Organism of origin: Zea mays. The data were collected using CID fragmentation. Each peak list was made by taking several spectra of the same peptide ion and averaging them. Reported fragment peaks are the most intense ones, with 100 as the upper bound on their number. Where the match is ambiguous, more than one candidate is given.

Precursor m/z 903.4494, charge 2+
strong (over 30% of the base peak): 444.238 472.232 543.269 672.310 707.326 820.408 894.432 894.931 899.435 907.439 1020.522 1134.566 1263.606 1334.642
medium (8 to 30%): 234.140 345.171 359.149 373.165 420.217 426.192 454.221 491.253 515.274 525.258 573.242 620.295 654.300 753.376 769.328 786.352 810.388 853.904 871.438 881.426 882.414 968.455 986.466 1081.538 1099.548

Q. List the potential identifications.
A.
- VSDGLAENLSLSEAWSK | secure

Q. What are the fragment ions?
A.
* 234.140 = y2
* 359.149 = b4
* 373.165 = internal SDGL
* 420.217 = y3
* 444.238 = a5
* 454.221 = y8 2+
* 472.232 = b5
* 491.253 = y4
* 515.274 = a6
* 525.258 = b6-H2O
* 543.269 = b6
* 620.295 = y5
* 654.300 = b7-H2O
* 672.310 = b7
* 707.326 = y6
* 769.328 = b8-NH3
* 786.352 = b8
* 810.388 = y15 2+
* 820.408 = y7
* 853.904 = y16 2+
* 871.438 = a9
* 881.426 = b9-H2O
* 882.414 = b9-NH3
* 894.432 = precursor-H2O 2+
* 894.931 = precursor-NH3 2+
* 899.435 = b9
* 907.439 = y8
* 968.455 = b10-H2O
* 986.466 = b10
* 1020.522 = y9
* 1081.538 = b11-H2O
* 1099.548 = b11
* 1134.566 = y10
* 1263.606 = y11
* 1334.642 = y12

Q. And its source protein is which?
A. Photosystem II CP47 reaction center protein (psbB, P05641), residues 288 to 304.

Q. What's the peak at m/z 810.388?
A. The m/z 810.388 peak is y15 2+, meaning the last 15 residues (DGLAENLSLSEAWSK), charge 2+.